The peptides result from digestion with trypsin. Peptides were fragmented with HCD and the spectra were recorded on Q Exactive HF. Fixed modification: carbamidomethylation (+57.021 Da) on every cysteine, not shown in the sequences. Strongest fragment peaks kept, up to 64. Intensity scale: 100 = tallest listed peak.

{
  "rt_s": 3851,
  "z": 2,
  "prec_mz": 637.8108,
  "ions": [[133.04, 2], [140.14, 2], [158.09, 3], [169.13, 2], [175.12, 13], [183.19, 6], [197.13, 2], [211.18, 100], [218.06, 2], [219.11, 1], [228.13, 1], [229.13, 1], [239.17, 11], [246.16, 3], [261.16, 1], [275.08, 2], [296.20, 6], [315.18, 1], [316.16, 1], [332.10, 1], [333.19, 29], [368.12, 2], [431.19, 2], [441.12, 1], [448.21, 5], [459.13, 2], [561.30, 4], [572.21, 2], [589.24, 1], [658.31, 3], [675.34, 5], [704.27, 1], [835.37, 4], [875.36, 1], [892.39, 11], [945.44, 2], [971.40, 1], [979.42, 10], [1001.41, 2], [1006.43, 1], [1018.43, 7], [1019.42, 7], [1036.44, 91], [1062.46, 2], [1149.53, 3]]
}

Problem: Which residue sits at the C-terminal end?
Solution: R = arginine.

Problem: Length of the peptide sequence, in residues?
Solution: The peptide has 12 residues.

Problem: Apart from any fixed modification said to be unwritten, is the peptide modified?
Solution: Yes. To be listed: an acetaldehyde adduct on the N-terminus.

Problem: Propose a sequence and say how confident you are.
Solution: {"(+26.02)-VIGSGCNLDSAR": "fairly confident, 85%"}

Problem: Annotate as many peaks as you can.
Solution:
* 175.12 = y1
* 246.16 = y2
* 333.19 = y3
* 448.21 = y4
* 561.30 = y5
* 675.34 = y6
* 835.37 = y7
* 892.39 = y8
* 979.42 = y9
* 1036.44 = y10
* 1149.53 = y11
* 239.17 = b2
* 296.20 = b3
* 158.09 = y1-NH3
* 229.13 = y2-NH3
* 315.18 = y3-H2O
* 316.16 = y3-NH3
* 431.19 = y4-NH3
* 658.31 = y6-NH3
* 875.36 = y8-NH3
* 1018.43 = y10-H2O
* 1019.42 = y10-NH3
* 211.18 = a2
* 218.06 = int GC
* 228.13 = int NL
* 275.08 = int CN
* 332.10 = int GCN
* 133.04 = Imm-C(cam)

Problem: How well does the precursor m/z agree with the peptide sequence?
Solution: The expected m/z is 637.8115, making the error -1.1 ppm.

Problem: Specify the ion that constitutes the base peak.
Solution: m/z 211.18 represents a2, namely the first 2 residues (VI), charge 1+, minus CO.

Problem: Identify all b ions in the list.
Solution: b2 and b3.

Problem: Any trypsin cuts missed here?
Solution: No.